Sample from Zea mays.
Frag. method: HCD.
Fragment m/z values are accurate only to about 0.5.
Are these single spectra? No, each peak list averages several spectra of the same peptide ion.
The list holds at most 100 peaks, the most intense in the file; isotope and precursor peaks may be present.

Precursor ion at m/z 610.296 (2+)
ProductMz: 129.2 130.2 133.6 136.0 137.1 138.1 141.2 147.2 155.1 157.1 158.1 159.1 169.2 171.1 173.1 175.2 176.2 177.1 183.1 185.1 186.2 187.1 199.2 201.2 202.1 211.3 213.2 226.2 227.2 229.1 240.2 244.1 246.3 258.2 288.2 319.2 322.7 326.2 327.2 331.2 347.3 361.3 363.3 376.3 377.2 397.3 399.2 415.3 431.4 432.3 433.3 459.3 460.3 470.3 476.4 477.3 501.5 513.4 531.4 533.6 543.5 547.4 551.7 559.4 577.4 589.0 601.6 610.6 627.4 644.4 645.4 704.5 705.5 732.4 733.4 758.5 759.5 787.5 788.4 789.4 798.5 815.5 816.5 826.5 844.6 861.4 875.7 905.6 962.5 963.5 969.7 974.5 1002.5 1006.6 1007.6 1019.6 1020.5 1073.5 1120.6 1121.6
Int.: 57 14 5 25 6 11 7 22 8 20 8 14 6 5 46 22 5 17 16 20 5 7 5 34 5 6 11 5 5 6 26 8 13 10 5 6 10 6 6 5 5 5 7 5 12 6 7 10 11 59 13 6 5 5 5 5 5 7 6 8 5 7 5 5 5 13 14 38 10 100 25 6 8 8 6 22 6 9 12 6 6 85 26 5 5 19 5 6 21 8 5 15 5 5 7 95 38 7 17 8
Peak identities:
mz,ion
175.2,y1
246.3,y2
432.3,y3
547.4,y4
644.4,y5
322.7,y5 2+
758.5,y6
815.5,y7
962.5,y8
1019.6,y9
1120.6,y10
201.2,b2
258.2,b3
788.4,b8
974.5,b9
157.1,y1-H2O
415.3,y3-NH3
627.4,y5-NH3
798.5,y7-NH3
1002.5,y9-NH3
183.1,b2-H2O
240.2,b3-H2O
559.4,b6-NH3
173.1,a2
377.2,a4
601.6,parent-H2O 2+
159.1,imm(W)
433.3,y3 M+1
645.4,y5 M+1
759.5,y6 M+1
789.4,b8 M+1
816.5,y7 M+1
963.5,y8 M+1
1020.5,y9 M+1
1121.6,y10 M+1
Suggested sequence: VTGFGNPDWAR (firm)
PTMs: none | Chemical formula: C55H78N16O16 | Share of listed intensity explained: 59% | Bond coverage: 10 of 10 | Residues the ladder does not order: none